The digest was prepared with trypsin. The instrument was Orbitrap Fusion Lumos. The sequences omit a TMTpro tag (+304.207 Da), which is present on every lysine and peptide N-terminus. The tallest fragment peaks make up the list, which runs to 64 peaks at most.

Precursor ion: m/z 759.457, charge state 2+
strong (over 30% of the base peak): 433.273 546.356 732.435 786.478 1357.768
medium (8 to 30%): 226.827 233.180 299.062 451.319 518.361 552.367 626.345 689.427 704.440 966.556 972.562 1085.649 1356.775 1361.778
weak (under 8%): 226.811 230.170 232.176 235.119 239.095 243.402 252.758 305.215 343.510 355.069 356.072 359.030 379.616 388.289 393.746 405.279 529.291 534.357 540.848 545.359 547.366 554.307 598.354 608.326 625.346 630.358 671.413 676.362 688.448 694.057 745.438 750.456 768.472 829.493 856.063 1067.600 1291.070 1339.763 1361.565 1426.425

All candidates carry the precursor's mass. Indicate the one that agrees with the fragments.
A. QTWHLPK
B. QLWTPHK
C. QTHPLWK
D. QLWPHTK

Candidate D, QLWPHTK.

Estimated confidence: almost certain
Assigned peaks:
mz,ion
235.12,PH internal
305.22,tag ion
393.75,y4^2+
405.28,a1
433.27,b1
451.32,y1
518.36,a2
534.36,y2-18
546.36,b2
552.37,y2
671.41,y3-18
689.43,y3
704.44,a3
732.44,b3
750.46,precursor-18^2+
768.47,y4-18
786.48,y4
829.49,b4
966.56,b5
972.56,y5
1067.60,b6
1085.65,y6